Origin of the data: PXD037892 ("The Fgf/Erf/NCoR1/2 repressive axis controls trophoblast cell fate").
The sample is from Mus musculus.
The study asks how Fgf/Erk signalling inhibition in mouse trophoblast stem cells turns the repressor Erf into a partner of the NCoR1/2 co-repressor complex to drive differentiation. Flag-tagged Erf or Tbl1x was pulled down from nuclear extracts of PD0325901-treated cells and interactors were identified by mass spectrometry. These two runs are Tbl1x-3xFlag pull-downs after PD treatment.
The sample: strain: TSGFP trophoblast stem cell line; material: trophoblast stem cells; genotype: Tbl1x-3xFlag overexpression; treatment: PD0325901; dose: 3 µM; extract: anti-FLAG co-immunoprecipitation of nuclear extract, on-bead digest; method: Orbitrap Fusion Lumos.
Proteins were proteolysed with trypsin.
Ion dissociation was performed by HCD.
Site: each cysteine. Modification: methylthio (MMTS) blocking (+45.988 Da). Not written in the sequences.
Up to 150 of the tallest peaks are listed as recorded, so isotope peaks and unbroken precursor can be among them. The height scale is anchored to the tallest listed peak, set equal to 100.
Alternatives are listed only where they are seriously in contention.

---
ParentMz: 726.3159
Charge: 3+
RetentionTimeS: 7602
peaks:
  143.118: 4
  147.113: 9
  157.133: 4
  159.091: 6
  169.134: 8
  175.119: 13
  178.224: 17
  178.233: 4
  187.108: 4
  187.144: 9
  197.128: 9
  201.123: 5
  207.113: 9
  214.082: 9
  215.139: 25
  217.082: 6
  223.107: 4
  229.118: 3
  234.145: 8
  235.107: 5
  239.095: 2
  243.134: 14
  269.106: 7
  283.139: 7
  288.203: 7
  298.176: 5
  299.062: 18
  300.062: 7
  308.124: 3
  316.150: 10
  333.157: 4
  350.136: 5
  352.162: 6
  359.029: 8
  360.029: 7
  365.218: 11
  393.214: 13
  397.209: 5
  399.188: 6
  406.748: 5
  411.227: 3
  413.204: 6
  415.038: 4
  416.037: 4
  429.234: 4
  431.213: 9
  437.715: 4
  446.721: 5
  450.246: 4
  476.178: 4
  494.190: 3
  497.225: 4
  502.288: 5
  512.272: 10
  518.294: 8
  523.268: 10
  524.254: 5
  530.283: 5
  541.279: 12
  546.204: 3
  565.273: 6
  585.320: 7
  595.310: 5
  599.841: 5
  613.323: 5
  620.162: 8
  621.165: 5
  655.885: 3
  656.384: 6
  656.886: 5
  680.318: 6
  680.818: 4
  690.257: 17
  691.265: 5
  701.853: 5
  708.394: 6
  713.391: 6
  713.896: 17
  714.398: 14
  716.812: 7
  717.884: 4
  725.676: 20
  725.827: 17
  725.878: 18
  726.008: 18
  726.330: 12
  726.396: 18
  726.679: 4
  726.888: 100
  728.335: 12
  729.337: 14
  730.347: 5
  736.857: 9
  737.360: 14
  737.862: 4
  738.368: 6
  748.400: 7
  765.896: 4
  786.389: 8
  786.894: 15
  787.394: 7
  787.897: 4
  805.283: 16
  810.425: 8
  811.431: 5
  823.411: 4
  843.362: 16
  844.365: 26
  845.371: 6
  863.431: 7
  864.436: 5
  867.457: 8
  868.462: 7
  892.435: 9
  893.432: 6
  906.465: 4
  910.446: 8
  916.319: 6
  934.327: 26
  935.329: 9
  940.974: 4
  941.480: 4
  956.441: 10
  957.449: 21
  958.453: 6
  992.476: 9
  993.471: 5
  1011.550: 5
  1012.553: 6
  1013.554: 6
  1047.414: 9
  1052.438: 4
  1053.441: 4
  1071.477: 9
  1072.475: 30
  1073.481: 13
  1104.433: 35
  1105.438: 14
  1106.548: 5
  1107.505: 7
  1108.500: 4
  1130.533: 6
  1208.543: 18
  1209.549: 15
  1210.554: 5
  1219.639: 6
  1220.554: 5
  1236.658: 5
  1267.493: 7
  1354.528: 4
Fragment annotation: 1104.433 is y10, 934.327 is y8, 690.257 is y6, 805.283 is y7, 1105.438 is y10 13C, 393.214 is b4-NH3, 541.279 is b5, 523.268 is b5-H2O, 892.435 is b9-H2O, 1047.414 is y9, 147.113 is y1, 935.329 is y8 13C, 910.446 is b9, 1267.493 is y11, 283.139 is internal PGQ, 1130.533 is b11, 916.319 is y8-H2O, 893.432 is b9-H2O 13C, 691.265 is y6 13C, 397.209 is y3, 524.254 is b5-NH3, 823.411 is b8, 1354.528 is y12, 308.124 is internal SYG, 546.204 is y4
Match: QPAIMPGQSYGLEDGSCSYK
Match probability: 0.98
Alternative assignments: none in contention
Formula: C92H141N23O32S3
Monoisotopic mass: 2175.9275 Da
Share of listed intensity explained: 18%
Organism: Mus musculus
Precursor neutral mass: 2175.926 Da